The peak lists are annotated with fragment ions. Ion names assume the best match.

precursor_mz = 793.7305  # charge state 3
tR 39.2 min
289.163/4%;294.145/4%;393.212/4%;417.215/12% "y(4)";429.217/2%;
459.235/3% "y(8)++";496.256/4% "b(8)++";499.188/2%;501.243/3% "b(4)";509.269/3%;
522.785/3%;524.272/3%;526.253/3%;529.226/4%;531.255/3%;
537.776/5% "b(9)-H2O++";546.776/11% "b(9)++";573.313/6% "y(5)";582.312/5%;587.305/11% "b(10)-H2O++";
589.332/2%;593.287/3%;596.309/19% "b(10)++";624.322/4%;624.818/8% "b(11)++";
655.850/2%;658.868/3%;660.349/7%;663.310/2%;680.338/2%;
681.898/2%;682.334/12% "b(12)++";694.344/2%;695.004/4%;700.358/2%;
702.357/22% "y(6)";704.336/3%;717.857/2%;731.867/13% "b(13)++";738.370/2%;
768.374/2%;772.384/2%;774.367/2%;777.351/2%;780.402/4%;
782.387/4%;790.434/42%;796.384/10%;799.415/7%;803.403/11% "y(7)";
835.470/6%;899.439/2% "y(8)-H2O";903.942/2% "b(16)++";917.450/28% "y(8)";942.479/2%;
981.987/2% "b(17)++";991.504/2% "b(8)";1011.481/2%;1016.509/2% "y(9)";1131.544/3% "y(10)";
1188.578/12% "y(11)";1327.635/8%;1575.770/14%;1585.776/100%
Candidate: IYSHYKQATVGDVNTERPGML (99%)
Modifications: none
Formula: C104H163N29O33S
Precursor error: +0.3 ppm
Matched intensity: 40%
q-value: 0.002
Taxon: Camelus dromedarius
Stretches of unproven order: I1-H4, Y5-A8, P18-L21

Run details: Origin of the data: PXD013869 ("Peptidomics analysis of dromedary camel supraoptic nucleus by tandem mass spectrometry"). The biological source of the sample is Camelus dromedarius. Sample conditions: run type: fraction series; material: supraoptic nucleus; setting: winter; extract: aqueous 2,5-dihydroxybenzoic acid extract, C18 HPLC fraction. A protease was not used on the sample before the peptides were measured. Measured on impact HD.